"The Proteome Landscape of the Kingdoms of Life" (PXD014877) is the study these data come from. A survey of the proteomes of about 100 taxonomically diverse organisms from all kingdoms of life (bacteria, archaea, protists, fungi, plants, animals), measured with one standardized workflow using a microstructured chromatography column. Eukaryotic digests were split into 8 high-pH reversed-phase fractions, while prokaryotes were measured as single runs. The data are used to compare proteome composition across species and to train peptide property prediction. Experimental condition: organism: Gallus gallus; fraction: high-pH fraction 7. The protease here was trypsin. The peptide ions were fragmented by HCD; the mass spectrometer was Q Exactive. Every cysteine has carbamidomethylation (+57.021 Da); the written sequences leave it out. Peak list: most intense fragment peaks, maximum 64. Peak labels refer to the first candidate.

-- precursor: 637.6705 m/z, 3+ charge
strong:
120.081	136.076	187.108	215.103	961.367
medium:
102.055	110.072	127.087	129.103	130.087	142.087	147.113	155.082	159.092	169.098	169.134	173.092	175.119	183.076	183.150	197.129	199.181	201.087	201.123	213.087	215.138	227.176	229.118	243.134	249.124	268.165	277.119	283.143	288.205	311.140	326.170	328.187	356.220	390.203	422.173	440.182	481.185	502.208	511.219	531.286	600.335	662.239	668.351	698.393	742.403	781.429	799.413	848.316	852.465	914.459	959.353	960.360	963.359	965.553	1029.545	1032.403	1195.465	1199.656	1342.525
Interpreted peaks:
ion	m/z
a(1)	102.055
Imm-H	110.072
Imm-F	120.081
a(2)	173.092
y(1)	175.119
b(2)-H2O	183.076
b(2)	201.087
y(2)	288.205
y(5)-NH3²⁺	326.170
y(4)	531.286
y(10)²⁺	600.335
y(5)	668.351
y(12)²⁺	698.393
y(6)	781.429
y(14)²⁺	799.413
y(7)	852.465
y(8)	965.553
y(10)	1199.656
Possible peptides:
  EAIDSPVSFLALHN(deam)QIR (confidence 65%)
  EAIDSPVSFLALHNQ(deam)IR (confidence 30%)
The peaks do not settle the modification site.
Observed mass: 1909.990 Da